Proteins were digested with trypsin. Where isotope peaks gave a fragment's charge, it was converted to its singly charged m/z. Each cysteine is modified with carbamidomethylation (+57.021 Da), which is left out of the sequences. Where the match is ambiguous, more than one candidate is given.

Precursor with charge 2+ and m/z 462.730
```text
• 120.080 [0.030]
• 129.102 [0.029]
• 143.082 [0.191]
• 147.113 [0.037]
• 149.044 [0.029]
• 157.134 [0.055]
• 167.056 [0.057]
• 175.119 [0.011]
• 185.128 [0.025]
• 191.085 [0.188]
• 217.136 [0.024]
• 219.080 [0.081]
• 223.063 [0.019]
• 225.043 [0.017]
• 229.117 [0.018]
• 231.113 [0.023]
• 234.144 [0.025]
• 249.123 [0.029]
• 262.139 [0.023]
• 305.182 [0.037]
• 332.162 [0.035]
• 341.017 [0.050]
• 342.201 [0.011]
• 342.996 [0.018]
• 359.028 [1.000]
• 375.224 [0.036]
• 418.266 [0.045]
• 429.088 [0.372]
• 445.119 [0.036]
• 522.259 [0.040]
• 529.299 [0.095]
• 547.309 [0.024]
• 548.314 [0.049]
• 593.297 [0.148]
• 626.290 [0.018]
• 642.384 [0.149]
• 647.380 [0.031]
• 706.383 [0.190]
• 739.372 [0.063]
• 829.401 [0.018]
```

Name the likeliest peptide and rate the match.
SMIAM[Oxidation]LDK [99%]

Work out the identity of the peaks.
y1 147.11
y2 262.14
y3 375.22
y4 522.26
y5 593.30
y6 706.38
b2 219.08
b3 332.16
y1-H2O 129.10
y5-CH4SO 529.30
y6-CH4SO 642.38
a2 191.09

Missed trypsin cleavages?
No, none.